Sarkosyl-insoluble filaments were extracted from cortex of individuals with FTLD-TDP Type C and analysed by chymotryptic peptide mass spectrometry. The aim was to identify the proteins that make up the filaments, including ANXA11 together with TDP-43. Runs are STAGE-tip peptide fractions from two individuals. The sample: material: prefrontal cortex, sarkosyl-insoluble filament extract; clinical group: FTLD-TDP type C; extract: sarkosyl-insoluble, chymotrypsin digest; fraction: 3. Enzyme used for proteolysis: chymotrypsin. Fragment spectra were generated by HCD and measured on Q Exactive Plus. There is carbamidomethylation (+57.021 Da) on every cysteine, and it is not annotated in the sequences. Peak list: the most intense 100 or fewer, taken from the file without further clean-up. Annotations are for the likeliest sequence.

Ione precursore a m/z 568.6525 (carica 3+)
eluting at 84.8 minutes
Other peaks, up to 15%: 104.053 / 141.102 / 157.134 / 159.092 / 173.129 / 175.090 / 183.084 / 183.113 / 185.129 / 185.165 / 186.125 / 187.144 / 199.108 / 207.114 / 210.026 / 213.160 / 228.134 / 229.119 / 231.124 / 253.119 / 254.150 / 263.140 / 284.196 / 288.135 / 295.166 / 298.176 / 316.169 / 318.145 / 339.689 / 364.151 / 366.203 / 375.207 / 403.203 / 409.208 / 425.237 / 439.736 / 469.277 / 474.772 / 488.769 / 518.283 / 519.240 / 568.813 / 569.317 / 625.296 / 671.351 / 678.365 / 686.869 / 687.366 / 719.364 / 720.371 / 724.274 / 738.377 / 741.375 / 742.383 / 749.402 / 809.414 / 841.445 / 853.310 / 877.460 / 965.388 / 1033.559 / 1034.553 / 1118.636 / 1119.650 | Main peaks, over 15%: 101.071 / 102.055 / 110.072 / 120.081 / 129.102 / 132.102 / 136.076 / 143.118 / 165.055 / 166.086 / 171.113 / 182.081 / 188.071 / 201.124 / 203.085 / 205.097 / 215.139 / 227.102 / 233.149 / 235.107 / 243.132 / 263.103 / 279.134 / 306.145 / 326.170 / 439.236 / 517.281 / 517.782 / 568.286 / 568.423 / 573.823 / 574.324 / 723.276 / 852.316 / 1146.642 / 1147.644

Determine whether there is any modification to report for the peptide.
Nope.

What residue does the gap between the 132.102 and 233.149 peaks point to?
Spacing 101.047 -> threonine (T), residue mass 101.048.

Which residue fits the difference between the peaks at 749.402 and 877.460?
Subtraction gives 128.058, which matches the residue mass of glutamine (Q) (128.059).

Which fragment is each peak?
y1	132.102
y2	233.149
b6	678.365
b6^2	339.689
b7	749.402
b7^2	375.207
b8	877.460
b8^2	439.236
b9^2	488.769
b10	1033.559
b10^2	517.281
b11	1146.642
b11^2	573.823
b13^2	686.869
y2-18	215.139
b7-18^2	366.203
a11	1118.636
int. PEV	326.170
Imm-Q	101.071
Imm-E	102.055
Imm-H	110.072
b8^2 iso1	439.736
b10^2 iso1	517.782
b10^2 iso2	518.283
b11^2 iso1	574.324
b13^2 iso1	687.366
b10 iso1	1034.553
b11 iso1	1147.644

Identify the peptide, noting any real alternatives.
1. RIAHAEAQVGLPEVTL, firm